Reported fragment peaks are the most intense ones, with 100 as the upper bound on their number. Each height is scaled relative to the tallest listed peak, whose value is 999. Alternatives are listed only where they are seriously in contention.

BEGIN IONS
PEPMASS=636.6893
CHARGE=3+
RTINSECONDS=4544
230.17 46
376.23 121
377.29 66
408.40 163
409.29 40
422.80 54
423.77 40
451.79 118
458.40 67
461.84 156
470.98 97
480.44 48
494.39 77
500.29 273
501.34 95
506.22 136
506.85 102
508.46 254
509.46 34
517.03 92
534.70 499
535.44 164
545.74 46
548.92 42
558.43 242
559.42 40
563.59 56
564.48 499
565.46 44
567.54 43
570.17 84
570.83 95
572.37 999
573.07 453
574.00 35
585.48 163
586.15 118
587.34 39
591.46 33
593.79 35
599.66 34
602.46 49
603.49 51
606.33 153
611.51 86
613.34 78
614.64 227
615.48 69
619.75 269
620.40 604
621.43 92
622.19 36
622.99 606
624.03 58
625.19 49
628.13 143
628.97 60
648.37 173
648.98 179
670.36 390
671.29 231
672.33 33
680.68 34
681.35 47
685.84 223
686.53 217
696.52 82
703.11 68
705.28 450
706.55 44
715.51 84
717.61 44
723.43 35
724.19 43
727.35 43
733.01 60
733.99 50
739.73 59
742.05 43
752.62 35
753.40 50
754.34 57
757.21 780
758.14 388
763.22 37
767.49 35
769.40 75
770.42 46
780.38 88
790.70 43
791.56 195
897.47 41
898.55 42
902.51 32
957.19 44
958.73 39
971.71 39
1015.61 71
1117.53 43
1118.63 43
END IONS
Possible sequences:
  (tmt)-TPYYSVAQVGIPDLR - fairly high
Mods: a TMT 6/10/11-plex tag on the N-terminus | Monoisotopic mass: 1907.0356 Da | Mass error: +5.5 ppm | Species: Mus musculus | Measured neutral mass: 1907.046 Da
Assignments: 500.29 (y4), 613.34 (y5), 670.36 (y6), 769.40 (y7), 897.47 (y8), 534.70 (y10++), 591.46 (b3), 754.34 (b4), 470.98 (b6++), 506.22 (b7++), 570.17 (b8++), 619.75 (b9++), 648.37 (b10++), 705.28 (b11++), 376.23 (y7-H2O++), 501.34 (y4 isotope), 770.42 (y7 isotope)

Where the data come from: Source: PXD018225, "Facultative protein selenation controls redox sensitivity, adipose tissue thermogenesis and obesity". The sample was sourced from Mus musculus. Digested with trypsin. For these measurements the instrument was LTQ Orbitrap Velos and fragmentation was done by CID. The fragment scans are low resolution (about ±0.5 m/z).